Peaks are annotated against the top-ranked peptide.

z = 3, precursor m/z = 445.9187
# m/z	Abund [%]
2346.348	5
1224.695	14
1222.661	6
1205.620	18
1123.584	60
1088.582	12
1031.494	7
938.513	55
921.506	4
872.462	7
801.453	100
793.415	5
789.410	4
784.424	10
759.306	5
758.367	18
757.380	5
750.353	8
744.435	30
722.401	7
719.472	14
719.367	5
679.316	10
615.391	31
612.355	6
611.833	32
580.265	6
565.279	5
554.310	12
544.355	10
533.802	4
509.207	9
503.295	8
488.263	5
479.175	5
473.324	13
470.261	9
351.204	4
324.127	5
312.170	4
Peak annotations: y5 (544.355), y6 (615.391), y7 (744.435), y8 (801.453), y9 (938.513), y11 (1123.584), y12 (1222.661), y12^2 (611.833), y8-17 (784.424), internal-HGE (324.127)
Best hit: LVGQHGEAALGKR (99%)
Molecular formula: C57H98N20O17
Intensity explained: 59%
Bonds covered: 7 of 12
Organism: Homo sapiens
Measured neutral mass: 1334.734 Da
Residues the ladder does not order: G3-Q4, A9-R13

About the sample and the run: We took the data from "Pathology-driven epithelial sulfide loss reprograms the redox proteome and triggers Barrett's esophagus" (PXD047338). The sample originates from Homo sapiens. Conditions of this sample: material: esophageal biopsy. Digest: trypsin. Recorded on timsTOF Pro 2.